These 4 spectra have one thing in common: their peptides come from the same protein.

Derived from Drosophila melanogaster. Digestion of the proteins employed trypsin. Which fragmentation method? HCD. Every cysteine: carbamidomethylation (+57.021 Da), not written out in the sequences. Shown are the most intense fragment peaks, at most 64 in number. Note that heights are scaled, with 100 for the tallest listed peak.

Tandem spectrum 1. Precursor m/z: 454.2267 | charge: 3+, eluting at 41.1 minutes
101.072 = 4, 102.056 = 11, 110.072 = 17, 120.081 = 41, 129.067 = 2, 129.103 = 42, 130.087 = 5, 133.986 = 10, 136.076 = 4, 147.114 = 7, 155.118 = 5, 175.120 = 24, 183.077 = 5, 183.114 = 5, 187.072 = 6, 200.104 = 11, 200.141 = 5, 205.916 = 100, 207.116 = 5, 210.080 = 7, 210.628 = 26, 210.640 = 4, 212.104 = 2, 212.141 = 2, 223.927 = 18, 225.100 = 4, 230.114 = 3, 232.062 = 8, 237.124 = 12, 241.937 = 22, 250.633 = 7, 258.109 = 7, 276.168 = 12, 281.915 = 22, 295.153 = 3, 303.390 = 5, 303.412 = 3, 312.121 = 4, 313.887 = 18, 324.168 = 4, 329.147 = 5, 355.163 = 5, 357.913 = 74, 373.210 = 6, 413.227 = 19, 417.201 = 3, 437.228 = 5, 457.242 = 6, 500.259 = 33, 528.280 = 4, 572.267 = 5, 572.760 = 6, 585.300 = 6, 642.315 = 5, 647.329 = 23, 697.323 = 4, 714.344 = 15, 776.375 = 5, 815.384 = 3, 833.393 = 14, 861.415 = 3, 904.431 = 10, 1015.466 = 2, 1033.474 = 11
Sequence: KAQEAGEFSHTR - 99%
Interpreted peaks: 101.07 = imm Q, 102.06 = imm E, 110.07 = imm H, 120.08 = imm F, 175.12 = y1, 183.11 = b2-NH3, 200.14 = b2, 207.12 = y3++, 250.63 = y4++, 258.11 = int EAG, 276.17 = y2, 324.17 = y5++, 329.15 = int AQE, 413.23 = y3, 417.20 = y7++, 457.24 = b4, 500.26 = y4, 528.28 = b5, 572.27 = y10-H2O++, 572.76 = y10-NH3++, 585.30 = b6, 647.33 = y5, 697.32 = b7-NH3, 714.34 = b7, 776.38 = y6, 815.38 = y7-H2O, 833.39 = y7, 861.42 = b8, 904.43 = y8, 1015.47 = y9-H2O, 1033.47 = y9

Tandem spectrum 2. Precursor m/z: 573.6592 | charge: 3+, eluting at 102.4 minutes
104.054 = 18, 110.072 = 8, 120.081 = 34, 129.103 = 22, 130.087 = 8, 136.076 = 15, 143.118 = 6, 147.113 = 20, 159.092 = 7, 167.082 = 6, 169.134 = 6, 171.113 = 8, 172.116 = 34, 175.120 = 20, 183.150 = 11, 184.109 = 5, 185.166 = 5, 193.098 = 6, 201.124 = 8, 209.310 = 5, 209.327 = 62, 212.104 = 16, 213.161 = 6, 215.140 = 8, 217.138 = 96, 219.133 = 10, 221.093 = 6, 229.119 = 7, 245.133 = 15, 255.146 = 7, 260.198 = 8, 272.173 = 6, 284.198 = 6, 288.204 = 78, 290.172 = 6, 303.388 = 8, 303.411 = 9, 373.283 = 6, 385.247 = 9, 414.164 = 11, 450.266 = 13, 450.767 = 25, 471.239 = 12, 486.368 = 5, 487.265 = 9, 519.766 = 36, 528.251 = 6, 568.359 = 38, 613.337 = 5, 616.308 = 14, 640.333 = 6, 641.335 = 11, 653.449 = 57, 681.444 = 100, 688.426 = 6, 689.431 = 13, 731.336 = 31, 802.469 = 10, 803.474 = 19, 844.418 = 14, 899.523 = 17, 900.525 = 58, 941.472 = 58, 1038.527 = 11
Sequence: RQLLGLPPLDESQPR - 99%
Interpreted peaks: 175.12 = y1, 255.15 = y2-NH3, 272.17 = y2, 284.20 = int LLG, 471.24 = y8++, 487.27 = y4, 519.77 = y9++, 568.36 = b5, 616.31 = y5, 653.45 = a6, 681.44 = b6, 731.34 = y6, 844.42 = y7, 941.47 = y8, 1038.53 = y9

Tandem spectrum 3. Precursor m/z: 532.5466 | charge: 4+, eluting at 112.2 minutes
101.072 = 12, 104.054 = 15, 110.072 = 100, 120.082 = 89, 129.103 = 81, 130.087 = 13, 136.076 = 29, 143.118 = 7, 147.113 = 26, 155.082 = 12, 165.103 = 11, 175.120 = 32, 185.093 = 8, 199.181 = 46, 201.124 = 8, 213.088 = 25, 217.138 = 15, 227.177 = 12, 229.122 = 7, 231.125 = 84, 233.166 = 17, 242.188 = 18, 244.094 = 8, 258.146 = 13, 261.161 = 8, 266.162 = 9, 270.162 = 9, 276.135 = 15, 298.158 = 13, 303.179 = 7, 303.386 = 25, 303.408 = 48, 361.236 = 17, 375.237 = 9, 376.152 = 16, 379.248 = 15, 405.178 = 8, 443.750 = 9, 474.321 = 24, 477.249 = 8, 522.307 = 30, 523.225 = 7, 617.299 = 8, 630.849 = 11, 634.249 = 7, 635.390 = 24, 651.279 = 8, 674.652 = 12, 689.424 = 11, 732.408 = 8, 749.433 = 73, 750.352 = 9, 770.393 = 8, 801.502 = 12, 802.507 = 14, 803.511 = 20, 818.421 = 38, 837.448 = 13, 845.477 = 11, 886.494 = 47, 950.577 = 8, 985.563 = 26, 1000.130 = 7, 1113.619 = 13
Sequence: ILKHPDYFQVHNLFTVR - 99%
Interpreted peaks: 101.07 = imm Q, 110.07 = imm H, 120.08 = imm F, 136.08 = imm Y, 175.12 = y1, 185.09 = int PD-CO, 199.18 = a2, 201.12 = int TV, 213.09 = int PD, 227.18 = b2, 233.17 = int LF-CO, 242.19 = int LK, 261.16 = int LF, 266.16 = int KH, 276.14 = int FQ, 375.24 = y3, 376.15 = int PDY, 379.25 = int LKH, 443.75 = y7++, 474.32 = b4-H2O, 522.31 = y4, 523.23 = int PDYF, 630.85 = y10++, 635.39 = y5, 651.28 = int PDYFQ, 732.41 = y6-NH3, 749.43 = y6, 750.35 = int PDYFQV, 818.42 = y13++, 886.49 = y7, 985.56 = y8, 1113.62 = y9

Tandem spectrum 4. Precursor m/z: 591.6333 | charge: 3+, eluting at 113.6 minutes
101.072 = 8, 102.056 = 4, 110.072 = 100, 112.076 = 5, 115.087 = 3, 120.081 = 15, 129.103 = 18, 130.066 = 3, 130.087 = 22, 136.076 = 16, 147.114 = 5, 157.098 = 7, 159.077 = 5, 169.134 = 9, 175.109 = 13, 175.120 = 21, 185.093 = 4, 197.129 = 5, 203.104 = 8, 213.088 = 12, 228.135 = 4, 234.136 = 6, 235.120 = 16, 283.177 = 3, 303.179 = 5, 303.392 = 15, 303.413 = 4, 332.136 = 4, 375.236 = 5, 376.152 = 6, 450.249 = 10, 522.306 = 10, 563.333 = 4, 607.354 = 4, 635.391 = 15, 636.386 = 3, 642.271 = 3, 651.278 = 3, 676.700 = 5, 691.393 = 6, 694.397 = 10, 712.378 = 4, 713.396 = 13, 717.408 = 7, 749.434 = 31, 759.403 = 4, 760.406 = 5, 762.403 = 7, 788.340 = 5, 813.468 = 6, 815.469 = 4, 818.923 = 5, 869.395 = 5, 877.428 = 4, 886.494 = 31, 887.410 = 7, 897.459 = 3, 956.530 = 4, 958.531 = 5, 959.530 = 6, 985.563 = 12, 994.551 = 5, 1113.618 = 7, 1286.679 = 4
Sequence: HPDYFQVHNLFTVR - 90%
Interpreted peaks: 101.07 = imm Q, 110.07 = imm H, 120.08 = imm F, 136.08 = imm Y, 175.12 = y1, 185.09 = int PD-CO, 213.09 = int PD, 228.14 = int QV, 235.12 = b2, 332.14 = b3-H2O, 375.24 = y3, 376.15 = int PDY, 522.31 = y4, 635.39 = y5, 642.27 = b5-H2O, 651.28 = int PDYFQ, 712.38 = y11++, 749.43 = y6, 788.34 = b6, 869.40 = b7-H2O, 886.49 = y7, 887.41 = b7, 985.56 = y8, 1113.62 = y9

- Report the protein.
  Small ribosomal subunit protein uS2m (mRpS2, Q8MSS7).

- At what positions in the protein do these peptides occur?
  ILKHPDYFQVHNLFTVR (45-61), HPDYFQVHNLFTVR (48-61), KAQEAGEFSHTR (137-148), RQLLGLPPLDESQPR (244-258).

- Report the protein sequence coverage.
  The peptides cover 44 of the 264 residues, i.e. 17%.